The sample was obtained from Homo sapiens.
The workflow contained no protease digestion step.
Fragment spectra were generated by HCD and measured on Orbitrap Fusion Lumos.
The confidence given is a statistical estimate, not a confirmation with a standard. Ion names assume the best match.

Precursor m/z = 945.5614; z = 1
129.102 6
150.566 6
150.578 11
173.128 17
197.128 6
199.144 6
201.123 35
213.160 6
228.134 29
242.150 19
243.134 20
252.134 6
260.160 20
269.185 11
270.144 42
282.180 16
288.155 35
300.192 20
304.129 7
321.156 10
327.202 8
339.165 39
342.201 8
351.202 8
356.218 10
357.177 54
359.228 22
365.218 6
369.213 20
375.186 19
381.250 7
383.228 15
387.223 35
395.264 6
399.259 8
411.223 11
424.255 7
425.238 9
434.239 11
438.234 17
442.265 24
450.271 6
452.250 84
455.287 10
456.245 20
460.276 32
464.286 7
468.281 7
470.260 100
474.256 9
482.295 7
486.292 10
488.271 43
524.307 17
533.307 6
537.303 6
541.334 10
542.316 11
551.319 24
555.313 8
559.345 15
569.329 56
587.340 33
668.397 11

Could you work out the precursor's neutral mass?
From (m/z − 1.00728) × 1 we get 944.554 Da.

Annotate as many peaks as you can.
260.16 [y2] | 359.23 [y3] | 201.12 [b2] | 288.16 [b3] | 375.19 [b4] | 488.27 [b5] | 587.34 [b6] | 242.15 [y2-H2O] | 357.18 [b4-H2O] | 470.26 [b5-H2O] | 569.33 [b6-H2O] | 668.40 [b7-H2O] | 173.13 [a2] | 460.28 [a5] | 559.35 [a6] | 282.18 [int SLV-H2O] | 300.19 [int SLV] | 327.20 [int VVQ] | 387.22 [int SSLV] | 399.26 [int SLVV]

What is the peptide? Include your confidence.
SLSSLVVQL (confidence 0.99)